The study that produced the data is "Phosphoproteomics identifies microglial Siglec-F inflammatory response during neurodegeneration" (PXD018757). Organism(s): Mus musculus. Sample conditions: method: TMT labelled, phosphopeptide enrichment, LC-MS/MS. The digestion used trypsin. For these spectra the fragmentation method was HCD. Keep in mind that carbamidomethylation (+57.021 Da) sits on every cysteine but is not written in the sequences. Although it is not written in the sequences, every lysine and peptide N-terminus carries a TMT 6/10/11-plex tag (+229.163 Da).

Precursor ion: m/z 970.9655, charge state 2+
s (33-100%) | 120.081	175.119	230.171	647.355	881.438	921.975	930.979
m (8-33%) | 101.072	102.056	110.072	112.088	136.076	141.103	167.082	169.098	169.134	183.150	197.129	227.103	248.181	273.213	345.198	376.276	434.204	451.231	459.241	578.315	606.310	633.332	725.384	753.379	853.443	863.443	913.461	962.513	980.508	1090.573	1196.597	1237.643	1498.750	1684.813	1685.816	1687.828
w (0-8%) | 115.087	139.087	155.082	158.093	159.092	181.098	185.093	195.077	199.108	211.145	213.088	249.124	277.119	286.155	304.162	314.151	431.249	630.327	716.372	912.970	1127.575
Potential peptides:
  DNFFQVFS(ph)PVFER	confident
Molecular formula: C86[13C]4H127N19[15N]O26P; Bonds covered: 11 of 12; Species: Mus musculus; Order not shown by the fragments: P9-V10
Fragment assignments:
mz,ion
175.119,y1
304.162,y2
451.231,y3
647.355,y5
345.198,b1
459.241,b2
606.310,b3
753.379,b4
881.438,b5
980.508,b6
1127.575,b7
158.093,y1-17
286.155,y2-18
434.204,y3-17
630.327,y5-17
716.372,y6-98
863.443,y7-98
1090.573,y9-98
1237.643,y10-98
1498.750,y12-98
1196.597,b8-98
431.249,a2
578.315,a3
725.384,a4
853.443,a5
921.975,precursor-98^2+
169.134,internal-PV-28
197.129,internal-PV
249.124,internal-FE-28
277.119,internal-FE
101.072,imm Q
102.056,imm E
112.088,imm R-17
120.081,imm F
230.171,whole tag